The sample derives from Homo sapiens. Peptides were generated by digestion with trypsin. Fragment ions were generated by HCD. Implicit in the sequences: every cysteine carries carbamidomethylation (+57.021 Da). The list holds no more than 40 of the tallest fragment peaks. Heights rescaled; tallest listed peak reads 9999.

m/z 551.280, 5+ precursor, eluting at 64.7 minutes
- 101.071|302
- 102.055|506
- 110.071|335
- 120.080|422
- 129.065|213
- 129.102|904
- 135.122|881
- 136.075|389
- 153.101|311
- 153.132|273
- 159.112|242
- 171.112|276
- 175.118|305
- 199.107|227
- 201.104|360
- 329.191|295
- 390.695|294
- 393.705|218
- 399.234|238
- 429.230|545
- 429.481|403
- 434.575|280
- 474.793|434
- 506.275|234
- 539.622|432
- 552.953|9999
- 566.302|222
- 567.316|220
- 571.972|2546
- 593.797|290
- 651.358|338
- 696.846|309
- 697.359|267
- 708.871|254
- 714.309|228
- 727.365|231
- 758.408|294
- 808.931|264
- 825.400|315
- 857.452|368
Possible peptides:
* AGPAKEQEPMPTVDSHEPRLGPRPR: 90%
Backbone bonds with an ion: 8 of 24; Species: Homo sapiens
Fragment ions: 101.071 = a(2); 102.055 = immonium E; 110.071 = immonium H; 129.065 = b(2); 175.118 = y(1); 434.575 = y(11)^3; 474.793 = y(8)^2; 539.622 = y(14)^3; 571.972 = y(15)^3; 651.358 = y(11)^2; 708.871 = y(12)^2; 758.408 = y(13)^2; 808.931 = y(14)^2; 857.452 = y(15)^2